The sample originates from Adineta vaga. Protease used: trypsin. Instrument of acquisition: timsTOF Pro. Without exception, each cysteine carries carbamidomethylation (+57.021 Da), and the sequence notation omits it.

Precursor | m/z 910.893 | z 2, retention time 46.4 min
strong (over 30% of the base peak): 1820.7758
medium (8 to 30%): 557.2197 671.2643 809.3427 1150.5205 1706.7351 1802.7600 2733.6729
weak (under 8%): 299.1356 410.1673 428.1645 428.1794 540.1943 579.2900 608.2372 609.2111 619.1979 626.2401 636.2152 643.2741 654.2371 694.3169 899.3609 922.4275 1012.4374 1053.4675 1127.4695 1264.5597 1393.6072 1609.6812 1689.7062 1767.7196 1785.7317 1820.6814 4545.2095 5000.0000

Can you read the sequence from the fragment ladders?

Precursor: m/z 910.893; charge: 2+; neutral mass: 1819.771 Da.

y ladder from the C-terminus, baseline water + proton = 19.018:
y 579.2900: +560.2722 = a gap (residues unknown)
y 694.3169: +115.0269 = D
y 809.3427: +115.0258 = D
y 922.4275: +113.0848 = L/I
y 1053.4675: +131.0400 = M
y 1150.5205: +97.0530 = P
y 1264.5597: +114.0392 = N
y 1393.6072: +129.0475 = E
y 1609.6812: +216.0740 = a gap that fits D + T, or E + S (order open)
y 1706.7351: +97.0539 = P
Interval from the last y ion to the full peptide (MH+): 114.04 = N

b ions read from the N-terminal end; the starting point is a proton (1.007):
b 299.1356: +298.1283 = a gap (residues unknown)
b 428.1794: +129.0438 = E
b 557.2197: +129.0403 = E
b 671.2643: +114.0446 = N
b 899.3609: +228.0966 = a gap that fits D + L/I, or E + V, or M + P, or N + N (order open)
b 1012.4374: +113.0765 = L/I
b 1127.4695: +115.0321 = D

Across the two ladders, b 299.1356 to the complement of y 1609.6812: 87.03 = S

So far the sequence reads NPSEENPMLDD(560.2722 Da), with masses in place of the unread parts. Read L as L or I.

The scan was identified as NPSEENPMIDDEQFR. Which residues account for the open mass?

EQFR weighs 560.271, for the gap of 560.2722.
The whole peptide comes to 1819.768 Da, against 1819.771 measured.

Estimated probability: 0.99
Ions assigned: 1820.7758 -> p, 1150.5205 -> y9, 671.2643 -> b6, 809.3427 -> y6, 557.2197 -> b5, 1706.7351 -> y14, 1264.5597 -> y10, 654.2371 -> b6-NH3, 694.3169 -> y5, 1012.4374 -> b9, 922.4275 -> y7, 579.2900 -> y4, 899.3609 -> b8, 1053.4675 -> y8, 1609.6812 -> y13, 540.1943 -> b5-NH3, 410.1673 -> b4-H2O, 428.1794 -> b4, 1393.6072 -> y11, 1689.7062 -> y14-NH3, 1127.4695 -> b10, 299.1356 -> b3